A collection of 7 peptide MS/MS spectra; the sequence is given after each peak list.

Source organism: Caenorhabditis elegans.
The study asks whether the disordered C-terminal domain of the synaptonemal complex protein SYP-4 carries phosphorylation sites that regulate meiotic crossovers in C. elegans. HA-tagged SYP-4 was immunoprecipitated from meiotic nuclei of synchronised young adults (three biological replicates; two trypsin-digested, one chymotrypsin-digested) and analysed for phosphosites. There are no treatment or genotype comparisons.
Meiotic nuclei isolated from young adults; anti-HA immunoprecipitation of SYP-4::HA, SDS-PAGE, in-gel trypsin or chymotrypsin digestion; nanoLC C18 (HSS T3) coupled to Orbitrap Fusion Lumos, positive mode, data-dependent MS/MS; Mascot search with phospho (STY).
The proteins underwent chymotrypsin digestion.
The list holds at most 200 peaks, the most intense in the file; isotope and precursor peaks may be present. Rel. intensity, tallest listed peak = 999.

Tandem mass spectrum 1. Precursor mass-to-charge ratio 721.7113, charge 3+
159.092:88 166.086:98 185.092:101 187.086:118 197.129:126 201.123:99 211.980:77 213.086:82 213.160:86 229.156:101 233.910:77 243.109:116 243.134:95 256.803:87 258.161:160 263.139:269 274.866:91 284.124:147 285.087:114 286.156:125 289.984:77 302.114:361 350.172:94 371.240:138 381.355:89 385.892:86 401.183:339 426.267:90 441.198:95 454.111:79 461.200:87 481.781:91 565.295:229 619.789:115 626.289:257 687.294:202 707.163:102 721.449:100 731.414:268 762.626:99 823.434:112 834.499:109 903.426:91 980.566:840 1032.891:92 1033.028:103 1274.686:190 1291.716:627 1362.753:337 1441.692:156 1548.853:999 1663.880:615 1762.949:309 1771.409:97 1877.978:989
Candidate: VWDVDSVAPVDEGPIGRPVR
Confidence: 0.99
Other contenders: n/a
Error: +0.0 ppm
Measured neutral mass: 2162.112 Da
Peaks accounted for: 159.092 is immonium W; 197.129 is internal-PV; 258.161 is a2; 284.124 is internal-EGP; 286.156 is b2; 302.114 is internal-WD; 371.240 is y3; 401.183 is b3; 426.267 is y8^2; 441.198 is internal-PVDE; 481.781 is y9-H2O^2; 731.414 is y14^2; 823.434 is y16-H2O^2; 834.499 is y8-NH3; 980.566 is y9; 1274.686 is y12-NH3; 1291.716 is y12; 1362.753 is y13; 1548.853 is y15; 1663.880 is y16; 1762.949 is y17; 1877.978 is y18

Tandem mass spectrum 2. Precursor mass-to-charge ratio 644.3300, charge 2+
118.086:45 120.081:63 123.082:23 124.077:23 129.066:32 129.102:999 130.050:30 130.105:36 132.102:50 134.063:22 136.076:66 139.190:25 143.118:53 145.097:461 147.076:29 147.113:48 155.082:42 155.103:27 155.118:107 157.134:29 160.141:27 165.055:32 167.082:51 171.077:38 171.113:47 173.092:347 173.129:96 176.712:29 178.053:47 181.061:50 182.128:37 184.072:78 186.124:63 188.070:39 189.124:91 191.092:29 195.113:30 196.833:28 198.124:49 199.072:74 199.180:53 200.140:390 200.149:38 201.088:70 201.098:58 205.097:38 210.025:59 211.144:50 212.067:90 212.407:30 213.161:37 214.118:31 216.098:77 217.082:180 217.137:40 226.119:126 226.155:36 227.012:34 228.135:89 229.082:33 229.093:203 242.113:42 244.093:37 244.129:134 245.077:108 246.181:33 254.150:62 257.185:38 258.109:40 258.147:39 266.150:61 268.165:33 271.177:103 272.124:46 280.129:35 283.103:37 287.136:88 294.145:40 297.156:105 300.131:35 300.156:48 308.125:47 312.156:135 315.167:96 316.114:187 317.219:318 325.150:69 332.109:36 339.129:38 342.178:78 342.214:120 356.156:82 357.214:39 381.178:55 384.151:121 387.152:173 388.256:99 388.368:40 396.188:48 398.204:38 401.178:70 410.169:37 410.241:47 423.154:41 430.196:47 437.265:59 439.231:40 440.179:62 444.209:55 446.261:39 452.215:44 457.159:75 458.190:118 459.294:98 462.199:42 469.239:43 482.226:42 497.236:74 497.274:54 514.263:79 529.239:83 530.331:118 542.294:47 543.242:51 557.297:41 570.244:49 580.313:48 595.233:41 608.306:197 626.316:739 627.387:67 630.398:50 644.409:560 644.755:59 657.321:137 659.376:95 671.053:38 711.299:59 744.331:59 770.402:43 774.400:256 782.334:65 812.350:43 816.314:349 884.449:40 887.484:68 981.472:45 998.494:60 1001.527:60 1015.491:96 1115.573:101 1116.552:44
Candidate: TANNLDEAAAKAV
Confidence: 0.99
Other contenders: n/a
Error: -0.9 ppm
Measured neutral mass: 1286.645 Da
Peaks accounted for: 118.086 is y1; 145.097 is a2; 155.082 is b2-H2O; 171.113 is y2-H2O; 173.092 is b2; 189.124 is y2; 214.118 is internal-AAA; 271.177 is internal-AAK; 272.124 is internal-EAA; 287.136 is b3; 300.131 is internal-ANN; 316.114 is internal-DEA; 317.219 is y3; 342.178 is internal-NNL; 342.214 is internal-AAAK; 384.151 is b4-NH3; 387.152 is internal-DEAA; 388.256 is y4; 401.178 is b4; 459.294 is y5; 497.236 is b5-NH3; 514.263 is b5; 530.331 is y6; 659.376 is y7; 774.400 is y8; 812.350 is b8-NH3; 887.484 is y9; 1001.527 is y10; 1115.573 is y11

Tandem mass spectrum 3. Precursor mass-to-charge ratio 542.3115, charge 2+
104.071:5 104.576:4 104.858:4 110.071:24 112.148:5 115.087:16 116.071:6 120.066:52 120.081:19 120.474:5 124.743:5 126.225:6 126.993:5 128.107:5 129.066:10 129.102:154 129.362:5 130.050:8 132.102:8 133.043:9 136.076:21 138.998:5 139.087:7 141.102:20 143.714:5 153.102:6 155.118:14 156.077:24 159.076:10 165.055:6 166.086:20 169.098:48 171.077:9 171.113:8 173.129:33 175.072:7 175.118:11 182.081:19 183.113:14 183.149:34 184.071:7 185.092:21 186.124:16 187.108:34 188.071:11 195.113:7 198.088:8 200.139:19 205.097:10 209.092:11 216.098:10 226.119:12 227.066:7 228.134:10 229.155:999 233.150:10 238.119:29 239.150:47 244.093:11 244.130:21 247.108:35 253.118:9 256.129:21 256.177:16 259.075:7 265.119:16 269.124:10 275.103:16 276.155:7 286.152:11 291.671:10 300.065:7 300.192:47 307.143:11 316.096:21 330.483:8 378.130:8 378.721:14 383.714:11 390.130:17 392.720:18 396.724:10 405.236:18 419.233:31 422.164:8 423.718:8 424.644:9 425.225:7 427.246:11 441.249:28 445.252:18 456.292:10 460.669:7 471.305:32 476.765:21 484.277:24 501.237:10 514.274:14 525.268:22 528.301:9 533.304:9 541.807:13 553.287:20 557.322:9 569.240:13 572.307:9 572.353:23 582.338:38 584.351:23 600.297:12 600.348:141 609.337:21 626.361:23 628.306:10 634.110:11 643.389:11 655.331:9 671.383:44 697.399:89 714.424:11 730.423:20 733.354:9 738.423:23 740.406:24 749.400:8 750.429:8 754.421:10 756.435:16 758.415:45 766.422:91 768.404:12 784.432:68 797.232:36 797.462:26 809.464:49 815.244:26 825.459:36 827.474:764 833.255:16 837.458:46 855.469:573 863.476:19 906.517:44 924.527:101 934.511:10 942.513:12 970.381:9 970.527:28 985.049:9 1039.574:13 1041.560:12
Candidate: VRSKEPSAPL
Confidence: 0.99
Other contenders: n/a
Error: +0.0 ppm
Measured neutral mass: 1082.608 Da
Peaks accounted for: 132.102 is y1; 141.102 is internal-AP-CO; 159.076 is internal-SA; 169.098 is internal-AP; 185.092 is internal-PS; 229.155 is y2; 238.119 is internal-PSA-H2O; 239.150 is b2-NH3; 256.129 is internal-PSA; 256.177 is b2; 291.671 is b5-H2O^2; 300.192 is y3; 383.714 is b7-H2O^2; 392.720 is b7^2; 419.233 is b8-H2O^2; 471.305 is b4; 476.765 is b9^2; 484.277 is y5; 533.304 is parent-H2O^2; 572.353 is a5; 582.338 is b5-H2O; 600.348 is b5; 697.399 is b6; 756.435 is a7; 766.422 is b7-H2O; 784.432 is b7; 827.474 is a8; 837.458 is b8-H2O; 855.469 is b8; 934.511 is b9-H2O

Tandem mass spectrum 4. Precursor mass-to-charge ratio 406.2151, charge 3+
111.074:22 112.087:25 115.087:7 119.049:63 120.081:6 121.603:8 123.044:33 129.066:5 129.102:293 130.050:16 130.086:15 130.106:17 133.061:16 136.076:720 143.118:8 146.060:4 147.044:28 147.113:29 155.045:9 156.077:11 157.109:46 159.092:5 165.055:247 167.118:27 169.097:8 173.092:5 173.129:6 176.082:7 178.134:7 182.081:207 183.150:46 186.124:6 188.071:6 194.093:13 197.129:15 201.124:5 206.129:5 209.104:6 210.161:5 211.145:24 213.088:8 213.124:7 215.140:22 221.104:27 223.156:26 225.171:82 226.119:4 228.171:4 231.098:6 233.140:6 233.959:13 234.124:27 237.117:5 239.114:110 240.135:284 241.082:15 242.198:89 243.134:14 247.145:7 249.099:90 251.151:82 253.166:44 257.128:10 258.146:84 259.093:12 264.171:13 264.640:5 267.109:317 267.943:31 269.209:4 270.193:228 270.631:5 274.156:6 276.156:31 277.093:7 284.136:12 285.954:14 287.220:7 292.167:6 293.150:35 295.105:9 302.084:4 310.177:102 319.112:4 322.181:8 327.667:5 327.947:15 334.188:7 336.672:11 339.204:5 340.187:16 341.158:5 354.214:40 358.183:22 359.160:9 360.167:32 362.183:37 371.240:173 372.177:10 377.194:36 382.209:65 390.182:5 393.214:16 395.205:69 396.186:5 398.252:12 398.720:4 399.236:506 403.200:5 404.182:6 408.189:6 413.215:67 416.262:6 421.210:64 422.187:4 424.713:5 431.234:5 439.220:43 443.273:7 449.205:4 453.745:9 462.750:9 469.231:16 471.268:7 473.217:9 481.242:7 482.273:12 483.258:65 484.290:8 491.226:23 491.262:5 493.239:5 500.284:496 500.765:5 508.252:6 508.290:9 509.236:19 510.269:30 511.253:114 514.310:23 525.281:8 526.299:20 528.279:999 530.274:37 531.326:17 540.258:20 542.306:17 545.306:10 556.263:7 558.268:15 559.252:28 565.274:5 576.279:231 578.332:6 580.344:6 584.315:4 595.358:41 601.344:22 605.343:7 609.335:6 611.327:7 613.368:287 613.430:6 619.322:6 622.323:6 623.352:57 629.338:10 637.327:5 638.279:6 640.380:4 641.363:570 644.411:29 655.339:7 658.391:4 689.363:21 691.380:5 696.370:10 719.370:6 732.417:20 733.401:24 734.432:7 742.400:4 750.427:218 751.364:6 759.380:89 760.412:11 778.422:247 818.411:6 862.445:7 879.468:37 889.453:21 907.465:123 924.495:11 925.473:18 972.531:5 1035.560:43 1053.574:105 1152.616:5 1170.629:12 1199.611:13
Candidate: RLEELHEKY
Confidence: 0.99
Other contenders: n/a
Error: -1.1 ppm
Measured neutral mass: 1215.623 Da
Peaks accounted for: 112.087 is immonium R-NH3; 136.076 is immonium Y; 182.081 is y1; 215.140 is internal-LE-CO; 223.156 is internal-LH-CO; 231.098 is internal-EE-CO; 239.114 is internal-HE-CO; 240.135 is internal-EK-H2O; 241.082 is internal-EE-H2O; 242.198 is a2; 243.134 is internal-LE; 249.099 is internal-HE-H2O; 251.151 is internal-LH; 253.166 is b2-NH3; 258.146 is internal-EK; 259.093 is internal-EE; 264.640 is b4^2; 267.109 is internal-HE; 270.193 is b2; 292.167 is y2-H2O; 293.150 is y2-NH3; 310.177 is y2; 336.672 is y5-NH3^2; 371.240 is a3; 372.177 is internal-LEE; 377.194 is internal-HEK-H2O; 382.209 is b3-NH3; 395.205 is internal-HEK; 399.236 is b3; 421.210 is y3-H2O; 439.220 is y3; 500.284 is a4; 508.290 is internal-LHEK; 509.236 is internal-EELH; 510.269 is b4-H2O; 511.253 is b4-NH3; 528.279 is b4; 558.268 is y4-H2O; 559.252 is y4-NH3; 576.279 is y4; 613.368 is a5; 623.352 is b5-H2O; 641.363 is b5; 689.363 is y5; 750.427 is a6; 760.412 is b6-H2O; 778.422 is b6; 818.411 is y6; 879.468 is a7; 889.453 is b7-H2O; 907.465 is b7; 1035.560 is b8

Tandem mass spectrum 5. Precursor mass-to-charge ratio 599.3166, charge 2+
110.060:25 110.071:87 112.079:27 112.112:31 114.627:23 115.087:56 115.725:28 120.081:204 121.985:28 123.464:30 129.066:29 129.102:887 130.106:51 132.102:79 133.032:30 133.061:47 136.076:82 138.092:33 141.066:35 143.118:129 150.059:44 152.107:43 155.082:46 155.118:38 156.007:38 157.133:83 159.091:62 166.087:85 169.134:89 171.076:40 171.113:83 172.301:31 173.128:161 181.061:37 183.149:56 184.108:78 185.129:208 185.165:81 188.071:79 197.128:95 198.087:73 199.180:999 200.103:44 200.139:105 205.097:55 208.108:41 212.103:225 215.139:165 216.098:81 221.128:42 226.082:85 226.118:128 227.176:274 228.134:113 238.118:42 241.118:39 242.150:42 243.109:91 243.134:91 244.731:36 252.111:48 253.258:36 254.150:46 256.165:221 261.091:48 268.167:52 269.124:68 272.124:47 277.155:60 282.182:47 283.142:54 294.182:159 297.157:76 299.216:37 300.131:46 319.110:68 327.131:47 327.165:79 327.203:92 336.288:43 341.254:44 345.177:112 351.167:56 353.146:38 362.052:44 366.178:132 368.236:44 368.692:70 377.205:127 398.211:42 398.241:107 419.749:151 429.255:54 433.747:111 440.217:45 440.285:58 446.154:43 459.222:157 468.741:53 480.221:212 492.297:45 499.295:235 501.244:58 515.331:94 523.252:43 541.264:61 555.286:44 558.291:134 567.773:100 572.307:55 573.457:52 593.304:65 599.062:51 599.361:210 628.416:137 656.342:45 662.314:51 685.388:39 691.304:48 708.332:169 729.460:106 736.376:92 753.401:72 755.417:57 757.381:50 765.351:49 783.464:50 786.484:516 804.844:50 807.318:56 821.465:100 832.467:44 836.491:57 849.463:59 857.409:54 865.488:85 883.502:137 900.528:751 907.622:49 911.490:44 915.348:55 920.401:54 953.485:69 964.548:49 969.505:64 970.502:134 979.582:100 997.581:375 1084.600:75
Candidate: DLHNLDPVKF
Confidence: 0.90
Other contenders: n/a
Error: -0.3 ppm
Measured neutral mass: 1196.619 Da
Peaks accounted for: 110.071 is immonium H; 120.081 is immonium F; 166.087 is y1; 277.155 is y2-NH3; 294.182 is y2; 297.157 is b5^2; 366.178 is b3; 480.221 is b4; 593.304 is b5; 691.304 is b6-NH3; 708.332 is b6

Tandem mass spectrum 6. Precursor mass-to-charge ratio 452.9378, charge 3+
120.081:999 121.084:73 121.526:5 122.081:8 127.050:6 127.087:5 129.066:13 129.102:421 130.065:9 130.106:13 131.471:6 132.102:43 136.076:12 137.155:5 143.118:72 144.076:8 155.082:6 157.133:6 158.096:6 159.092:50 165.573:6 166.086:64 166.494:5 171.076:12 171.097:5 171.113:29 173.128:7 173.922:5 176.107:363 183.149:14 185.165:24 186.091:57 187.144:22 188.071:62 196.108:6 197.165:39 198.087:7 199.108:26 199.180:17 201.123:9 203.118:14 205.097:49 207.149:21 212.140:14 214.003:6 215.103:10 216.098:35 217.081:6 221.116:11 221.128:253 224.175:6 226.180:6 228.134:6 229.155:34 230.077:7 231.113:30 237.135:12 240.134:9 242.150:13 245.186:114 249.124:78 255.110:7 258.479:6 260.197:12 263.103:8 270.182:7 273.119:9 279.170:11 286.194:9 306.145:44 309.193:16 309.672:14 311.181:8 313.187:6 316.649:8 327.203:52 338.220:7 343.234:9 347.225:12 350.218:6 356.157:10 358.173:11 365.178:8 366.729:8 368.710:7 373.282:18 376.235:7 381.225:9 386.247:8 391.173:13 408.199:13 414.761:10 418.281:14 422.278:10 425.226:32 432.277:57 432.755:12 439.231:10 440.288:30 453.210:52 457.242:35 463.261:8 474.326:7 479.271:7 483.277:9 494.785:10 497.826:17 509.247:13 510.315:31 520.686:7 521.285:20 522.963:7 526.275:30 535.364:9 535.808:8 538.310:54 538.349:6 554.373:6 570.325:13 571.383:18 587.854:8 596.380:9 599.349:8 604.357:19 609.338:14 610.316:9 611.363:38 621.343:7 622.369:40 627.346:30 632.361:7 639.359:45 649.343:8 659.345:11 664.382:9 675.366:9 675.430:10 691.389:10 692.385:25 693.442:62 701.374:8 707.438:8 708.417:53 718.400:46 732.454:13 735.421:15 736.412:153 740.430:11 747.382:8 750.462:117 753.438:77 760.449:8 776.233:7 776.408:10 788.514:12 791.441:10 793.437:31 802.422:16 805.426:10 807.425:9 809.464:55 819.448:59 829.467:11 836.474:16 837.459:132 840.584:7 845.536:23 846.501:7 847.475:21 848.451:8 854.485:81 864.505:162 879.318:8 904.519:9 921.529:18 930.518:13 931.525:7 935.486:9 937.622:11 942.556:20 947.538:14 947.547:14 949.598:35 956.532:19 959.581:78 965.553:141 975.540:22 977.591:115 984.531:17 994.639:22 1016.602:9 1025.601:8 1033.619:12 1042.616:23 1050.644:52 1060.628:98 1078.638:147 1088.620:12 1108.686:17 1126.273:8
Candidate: FTNGPRLPTKLL
Confidence: 0.85
Other contenders: n/a
Error: -0.7 ppm
Measured neutral mass: 1355.792 Da
Peaks accounted for: 120.081 is immonium F; 121.084 is immonium F iso1; 132.102 is y1; 187.144 is y3^2; 221.128 is a2; 229.155 is y4-NH3^2; 231.113 is b2-H2O; 245.186 is y2; 249.124 is b2; 255.110 is internal-TNG-H2O; 273.119 is internal-TNG; 286.194 is y5^2; 309.193 is internal-PTK-H2O; 311.181 is internal-GPR; 327.203 is internal-PTK; 343.234 is internal-TKL; 373.282 is y3; 425.226 is internal-NGPR; 440.288 is internal-LPTK; 474.326 is y4; 497.826 is y9^2; 571.383 is y5; 604.357 is b11-H2O^2; 693.442 is internal-PRLPTK; 937.622 is y8; 956.532 is a9; 984.531 is b9; 994.639 is y9; 1108.686 is y10

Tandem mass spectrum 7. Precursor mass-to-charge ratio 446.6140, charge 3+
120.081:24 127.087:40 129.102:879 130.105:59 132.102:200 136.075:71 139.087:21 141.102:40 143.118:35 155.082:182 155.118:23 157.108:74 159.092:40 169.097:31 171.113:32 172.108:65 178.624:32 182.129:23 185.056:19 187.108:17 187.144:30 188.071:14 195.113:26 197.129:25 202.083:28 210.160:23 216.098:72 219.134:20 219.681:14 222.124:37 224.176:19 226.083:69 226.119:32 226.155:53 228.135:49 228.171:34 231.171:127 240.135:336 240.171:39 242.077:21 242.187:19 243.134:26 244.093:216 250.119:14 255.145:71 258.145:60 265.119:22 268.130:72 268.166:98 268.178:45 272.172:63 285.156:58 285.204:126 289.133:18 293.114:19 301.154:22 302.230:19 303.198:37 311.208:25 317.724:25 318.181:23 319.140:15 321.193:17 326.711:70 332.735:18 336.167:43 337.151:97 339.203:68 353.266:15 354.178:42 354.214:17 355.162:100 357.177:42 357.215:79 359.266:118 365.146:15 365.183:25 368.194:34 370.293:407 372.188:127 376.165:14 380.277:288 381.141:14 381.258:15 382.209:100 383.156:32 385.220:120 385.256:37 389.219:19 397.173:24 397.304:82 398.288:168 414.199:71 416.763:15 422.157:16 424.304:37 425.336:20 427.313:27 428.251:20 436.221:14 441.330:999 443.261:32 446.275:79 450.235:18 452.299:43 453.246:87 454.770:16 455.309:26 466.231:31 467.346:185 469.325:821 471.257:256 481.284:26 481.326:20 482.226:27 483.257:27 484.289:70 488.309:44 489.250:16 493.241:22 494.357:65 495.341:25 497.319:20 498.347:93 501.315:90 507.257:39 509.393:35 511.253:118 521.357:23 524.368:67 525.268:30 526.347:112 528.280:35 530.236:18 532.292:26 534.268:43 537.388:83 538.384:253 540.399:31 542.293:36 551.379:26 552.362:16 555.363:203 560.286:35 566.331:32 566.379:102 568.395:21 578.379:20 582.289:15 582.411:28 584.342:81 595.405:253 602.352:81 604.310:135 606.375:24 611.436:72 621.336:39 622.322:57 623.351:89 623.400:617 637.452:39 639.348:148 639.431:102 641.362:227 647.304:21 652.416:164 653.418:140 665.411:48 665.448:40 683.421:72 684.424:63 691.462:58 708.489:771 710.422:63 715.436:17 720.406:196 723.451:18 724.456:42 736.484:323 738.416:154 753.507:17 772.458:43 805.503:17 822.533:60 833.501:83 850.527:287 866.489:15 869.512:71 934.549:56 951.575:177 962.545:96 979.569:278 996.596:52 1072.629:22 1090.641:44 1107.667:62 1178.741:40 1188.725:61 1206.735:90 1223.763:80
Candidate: RKIAPGLNEKVL
Confidence: 0.99
Other contenders: n/a
Error: +0.8 ppm
Measured neutral mass: 1336.820 Da
Peaks accounted for: 132.102 is y1; 226.119 is internal-APG; 231.171 is y2; 268.166 is internal-PGL; 268.178 is b2-NH3; 285.156 is internal-GLN; 285.204 is b2; 303.198 is b6-H2O^2; 339.203 is internal-IAPG; 354.178 is internal-NEK-H2O; 357.177 is internal-LNE; 357.215 is internal-EKV; 359.266 is y3; 370.293 is a3; 372.188 is internal-NEK; 380.277 is b3-H2O; 381.258 is b3-NH3; 382.209 is internal-PGLN; 398.288 is b3; 414.199 is internal-GLNE; 416.763 is b8-H2O^2; 441.330 is a4; 452.299 is b4-NH3; 469.325 is b4; 471.257 is internal-NEKV; 481.284 is b9-H2O^2; 488.309 is y4; 511.253 is internal-PGLNE; 538.384 is a5; 566.379 is b5; 584.342 is y5-H2O; 595.405 is a6; 602.352 is y5; 606.375 is b6-NH3; 623.400 is b6; 639.348 is internal-PGLNEK; 708.489 is a7; 715.436 is y6; 736.484 is b7; 772.458 is y7; 822.533 is a8; 833.501 is b8-NH3; 850.527 is b8; 869.512 is y8; 951.575 is a9; 962.545 is b9-NH3; 979.569 is b9; 1090.641 is b10-NH3; 1107.667 is b10; 1178.741 is a11; 1188.725 is b11-H2O; 1206.735 is b11